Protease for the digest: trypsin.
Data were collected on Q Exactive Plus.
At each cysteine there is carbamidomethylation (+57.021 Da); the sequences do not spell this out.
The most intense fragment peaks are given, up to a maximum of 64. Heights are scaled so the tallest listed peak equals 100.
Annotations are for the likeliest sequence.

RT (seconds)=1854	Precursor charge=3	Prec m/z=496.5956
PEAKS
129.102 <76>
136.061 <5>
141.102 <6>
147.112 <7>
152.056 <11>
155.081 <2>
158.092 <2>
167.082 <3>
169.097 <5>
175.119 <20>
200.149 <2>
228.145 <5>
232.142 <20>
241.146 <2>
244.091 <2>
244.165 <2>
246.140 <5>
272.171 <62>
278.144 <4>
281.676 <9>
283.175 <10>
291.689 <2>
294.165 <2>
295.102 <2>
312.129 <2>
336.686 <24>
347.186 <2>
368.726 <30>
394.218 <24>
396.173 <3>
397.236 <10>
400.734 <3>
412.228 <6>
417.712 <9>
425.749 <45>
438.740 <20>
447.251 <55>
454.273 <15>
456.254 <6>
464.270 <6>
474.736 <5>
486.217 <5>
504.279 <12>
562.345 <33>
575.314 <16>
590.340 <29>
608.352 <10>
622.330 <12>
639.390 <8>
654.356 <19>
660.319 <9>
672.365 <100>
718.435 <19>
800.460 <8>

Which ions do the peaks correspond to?
158.09 is y1-NH3, 175.12 is y1, 200.15 is a2, 228.15 is b2, 246.14 is b5-H3PO4^2+, 336.69 is y6^2+, 394.22 is b4-H3PO4, 400.73 is y7^2+, 504.28 is y4, 575.31 is y5, 590.34 is b6-H3PO4, 654.36 is y6-H2O, 672.37 is y6, 718.44 is b7-H3PO4, 800.46 is y7

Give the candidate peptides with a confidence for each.
#1 RAPS(+79.97)PVKPASLER - 99%

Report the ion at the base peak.
The peak at m/z 672.365 comes from y6, that is, the last 6 residues (PASLER), charge 1+.

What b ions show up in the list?
b2.

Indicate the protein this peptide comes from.
SH3 and multiple ankyrin repeat domains protein 3 (SHANK3, Q9BYB0), residues 1649 to 1661.